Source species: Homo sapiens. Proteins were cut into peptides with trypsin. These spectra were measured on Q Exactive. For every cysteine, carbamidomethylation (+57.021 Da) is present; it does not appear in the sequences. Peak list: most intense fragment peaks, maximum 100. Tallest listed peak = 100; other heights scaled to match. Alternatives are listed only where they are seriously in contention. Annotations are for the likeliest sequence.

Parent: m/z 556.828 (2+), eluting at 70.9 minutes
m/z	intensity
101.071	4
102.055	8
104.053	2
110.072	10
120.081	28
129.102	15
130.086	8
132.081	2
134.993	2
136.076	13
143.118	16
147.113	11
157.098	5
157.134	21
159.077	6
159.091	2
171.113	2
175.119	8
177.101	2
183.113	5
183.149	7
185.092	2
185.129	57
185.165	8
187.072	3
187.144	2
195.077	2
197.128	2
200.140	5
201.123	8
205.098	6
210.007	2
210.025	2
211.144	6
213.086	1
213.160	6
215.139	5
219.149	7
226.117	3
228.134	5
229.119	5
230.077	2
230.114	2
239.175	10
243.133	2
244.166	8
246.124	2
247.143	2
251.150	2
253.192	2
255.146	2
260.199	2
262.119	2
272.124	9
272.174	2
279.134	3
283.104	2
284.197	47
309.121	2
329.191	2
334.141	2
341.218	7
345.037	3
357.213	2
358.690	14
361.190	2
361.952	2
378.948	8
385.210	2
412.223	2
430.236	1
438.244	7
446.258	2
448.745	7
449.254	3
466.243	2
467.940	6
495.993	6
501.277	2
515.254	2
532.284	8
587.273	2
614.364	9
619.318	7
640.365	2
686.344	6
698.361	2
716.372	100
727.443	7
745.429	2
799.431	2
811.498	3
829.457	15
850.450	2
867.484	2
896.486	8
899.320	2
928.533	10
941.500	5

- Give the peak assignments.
  - 279.134: y2 +PY
- 532.284: y4 +PR
- 619.318: y5 +S
- 716.372: y6 +P
- 358.690: y6(2+)
- 829.457: y7 +L
- 928.533: y8 +V
- 185.129: b2 +AL
- 284.197: b3 +V
- 698.361: y6-H2O
- 157.134: a2
- 157.098: int PS-CO
- 183.149: int LP-CO
- 185.092: int PS
- 185.165: int LV-CO
- 211.144: int LP
- 213.160: int LV
- 438.244: int PSPR
- 136.076: imm. Y

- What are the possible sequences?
  ALVLPSPRPY (prob. 99%)

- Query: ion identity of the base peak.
  The peak at m/z 716.372 is assigned to y6, which represents the last 6 residues (PSPRPY), charge 1+.

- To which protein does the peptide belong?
  DNA ligase 1 (LIG1, P18858), residues 814 to 823.